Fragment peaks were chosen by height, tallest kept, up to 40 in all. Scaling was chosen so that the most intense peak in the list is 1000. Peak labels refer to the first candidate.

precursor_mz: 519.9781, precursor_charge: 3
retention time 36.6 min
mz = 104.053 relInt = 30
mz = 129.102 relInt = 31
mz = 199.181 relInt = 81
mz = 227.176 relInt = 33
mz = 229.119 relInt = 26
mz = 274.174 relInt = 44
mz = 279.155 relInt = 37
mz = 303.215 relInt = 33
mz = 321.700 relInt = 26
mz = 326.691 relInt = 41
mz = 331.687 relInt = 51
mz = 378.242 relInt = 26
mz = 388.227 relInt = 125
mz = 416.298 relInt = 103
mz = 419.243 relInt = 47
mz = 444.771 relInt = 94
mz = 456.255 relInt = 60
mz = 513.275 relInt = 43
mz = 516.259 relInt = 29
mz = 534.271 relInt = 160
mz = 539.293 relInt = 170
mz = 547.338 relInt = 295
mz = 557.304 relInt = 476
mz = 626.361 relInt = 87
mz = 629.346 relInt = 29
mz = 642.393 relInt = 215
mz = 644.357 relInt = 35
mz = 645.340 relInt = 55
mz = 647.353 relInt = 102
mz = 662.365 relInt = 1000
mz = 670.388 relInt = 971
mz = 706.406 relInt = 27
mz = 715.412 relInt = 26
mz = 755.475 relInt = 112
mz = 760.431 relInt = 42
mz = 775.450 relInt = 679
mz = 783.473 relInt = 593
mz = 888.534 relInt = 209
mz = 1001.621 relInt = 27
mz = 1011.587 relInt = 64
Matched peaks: 104.05 = imm. M, 129.10 = y1-H2O, 199.18 = int IL-CO, 227.18 = int IL, 229.12 = int DI, 274.17 = y4++, 279.16 = b5++, 303.22 = y2, 326.69 = b6-H2O++, 331.69 = y5++, 388.23 = y6++, 416.30 = y3, 444.77 = y7++, 456.26 = b4, 516.26 = int DMIR, 539.29 = b5-H2O, 547.34 = y4, 557.30 = b5, 642.39 = a6, 644.36 = y5-H2O, 645.34 = y5-NH3, 662.37 = y5, 670.39 = b6, 706.41 = b12++, 755.48 = a7, 775.45 = y6, 783.47 = b7, 888.53 = y7, 1001.62 = y8, 1011.59 = b9
Proposed peptide: ARDITILIDMIRK, very high
Mods: none
Calculated mass: 1556.9072 Da
Precursor error: +3.4 ppm
Matched intensity: 91%
Cleavages seen: 9 of 12
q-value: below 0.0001
Protein match: Multifunctional fusion protein (murB, B2UPW2)
Protein positions: 729-741
Measured neutral mass: 1556.912 Da
Order not fixed by the main ion series: A1-I4

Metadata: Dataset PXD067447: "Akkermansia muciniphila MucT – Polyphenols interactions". The biological source of the sample is Akkermansia muciniphila ATCC BAA-835. Conditions of this sample: strain: MucT (ATCC BAA-835); material: cells; medium: basal medium; treatment: vehicle control; time: 21 h. Proteolytic enzyme: trypsin. Spectra were recorded on Orbitrap Exploris 480 using HCD fragmentation.